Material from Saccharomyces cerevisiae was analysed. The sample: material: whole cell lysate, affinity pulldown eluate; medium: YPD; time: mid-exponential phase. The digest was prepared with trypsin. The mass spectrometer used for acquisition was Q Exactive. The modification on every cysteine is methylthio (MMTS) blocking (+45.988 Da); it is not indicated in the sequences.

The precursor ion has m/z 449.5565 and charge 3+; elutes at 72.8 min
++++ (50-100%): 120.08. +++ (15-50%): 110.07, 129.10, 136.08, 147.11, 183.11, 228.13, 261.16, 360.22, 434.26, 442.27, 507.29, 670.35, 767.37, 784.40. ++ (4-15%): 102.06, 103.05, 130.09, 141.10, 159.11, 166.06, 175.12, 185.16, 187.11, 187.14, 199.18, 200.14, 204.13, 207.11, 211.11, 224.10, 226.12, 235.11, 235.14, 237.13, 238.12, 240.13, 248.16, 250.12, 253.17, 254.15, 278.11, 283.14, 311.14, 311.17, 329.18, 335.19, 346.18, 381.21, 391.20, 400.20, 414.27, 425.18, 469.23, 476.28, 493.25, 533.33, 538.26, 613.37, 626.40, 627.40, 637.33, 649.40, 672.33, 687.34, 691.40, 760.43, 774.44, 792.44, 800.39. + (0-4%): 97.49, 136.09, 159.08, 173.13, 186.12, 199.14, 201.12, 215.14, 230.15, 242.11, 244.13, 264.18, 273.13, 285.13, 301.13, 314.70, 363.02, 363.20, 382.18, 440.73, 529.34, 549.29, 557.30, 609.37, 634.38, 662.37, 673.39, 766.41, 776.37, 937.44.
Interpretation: FYVHYVNYNK
Certainty: 0.99
Runners-up: -
Elemental formula: C66H87N15O16
Monoisotopic mass: 1345.6455 Da
Explained intensity: 38%
Bonds covered: 7 of 9
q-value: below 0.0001
Source protein: Histone acetyltransferase ESA1 (ESA1, Q08649)
Protein positions: 52-61
Protein's organism: Saccharomyces cerevisiae
Observed mass: 1345.648 Da
Order not shown by the fragments: F1-Y2, N7-Y8
Explained peaks:
imm. F 120.08
imm. Y 136.08
y1-H2O 129.10
y2 261.16
imm. H 110.07
y1 147.11
y1-NH3 130.09
a2 283.14
internal YVH 400.20
y8(3+) 346.18
y6 800.39
b2 311.14
y7(2+) 469.23
y5 637.33
y4 538.26
y7 937.44
y2-NH3 244.13
Looks chimeric with: LNYFVGGK (2+), giving y2 204.13, b2 228.13, y4 360.22, b3 391.20, y5 507.29, y6 670.35, y7 784.40